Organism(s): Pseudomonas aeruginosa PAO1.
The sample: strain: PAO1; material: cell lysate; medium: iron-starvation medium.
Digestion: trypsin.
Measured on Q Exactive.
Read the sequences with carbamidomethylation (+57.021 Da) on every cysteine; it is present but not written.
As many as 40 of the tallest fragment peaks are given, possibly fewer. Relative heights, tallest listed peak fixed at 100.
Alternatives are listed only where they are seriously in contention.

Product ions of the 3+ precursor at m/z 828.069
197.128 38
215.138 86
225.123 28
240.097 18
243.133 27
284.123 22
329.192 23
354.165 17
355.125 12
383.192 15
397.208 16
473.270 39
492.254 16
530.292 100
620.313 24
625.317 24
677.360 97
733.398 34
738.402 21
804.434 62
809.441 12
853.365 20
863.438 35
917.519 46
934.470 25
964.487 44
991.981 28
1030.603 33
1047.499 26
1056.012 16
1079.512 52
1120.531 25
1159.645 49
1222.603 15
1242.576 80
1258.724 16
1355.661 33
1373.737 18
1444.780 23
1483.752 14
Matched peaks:
- 215.138: a2
- 225.123: b2-H2O
- 243.133: b2
- 354.165: b3-H2O
- 473.270: y4
- 530.292: y5
- 677.360: y6
- 853.365: b8-H2O
- 863.438: y7
- 934.470: y16^2
- 964.487: y8
- 991.981: y17^2
- 1047.499: y18-NH3^2
- 1056.012: y18^2
- 1079.512: y9
- 1120.531: y19^2
- 1222.603: b11-H2O
- 1242.576: y10
- 1355.661: y11
- 1483.752: y12
Candidate: ELEQDGQAQKIYDTWFGPQTK
Confidence in the match: high, 99%
Not ruled out: nothing close
Explained intensity: 61%; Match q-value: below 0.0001; From protein: Probable binding protein component of ABC transporter (PA2204, Q9I1R3); Organism: Pseudomonas aeruginosa; Neutral mass: 2481.185 Da